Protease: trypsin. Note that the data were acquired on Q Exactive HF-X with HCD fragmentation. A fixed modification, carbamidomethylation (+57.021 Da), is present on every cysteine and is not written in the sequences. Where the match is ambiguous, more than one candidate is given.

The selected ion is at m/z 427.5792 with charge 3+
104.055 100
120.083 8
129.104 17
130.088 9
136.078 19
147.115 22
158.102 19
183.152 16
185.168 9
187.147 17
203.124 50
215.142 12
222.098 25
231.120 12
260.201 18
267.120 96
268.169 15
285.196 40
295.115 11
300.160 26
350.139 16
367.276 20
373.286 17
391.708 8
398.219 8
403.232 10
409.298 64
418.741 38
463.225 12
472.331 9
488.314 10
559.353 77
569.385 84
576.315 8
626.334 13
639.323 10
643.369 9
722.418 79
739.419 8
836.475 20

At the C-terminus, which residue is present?
Lysine, symbol K.

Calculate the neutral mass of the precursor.
1279.716 Da = 3 × (m/z − 1.00728).

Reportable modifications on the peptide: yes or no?
None to report.

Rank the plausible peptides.
- MVLTPLDIHNK (prob. 0.99)

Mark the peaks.
147.115 y1, 398.219 y3, 626.334 y5, 739.419 y6, 836.475 y7, 418.741 y7(2+), 231.120 b2, 129.104 y1-18, 130.088 y1-17, 203.124 a2, 104.055 Imm-M

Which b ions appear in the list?
b2.

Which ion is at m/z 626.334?
m/z 626.334 represents y5, namely the last 5 residues (DIHNK), charge 1+.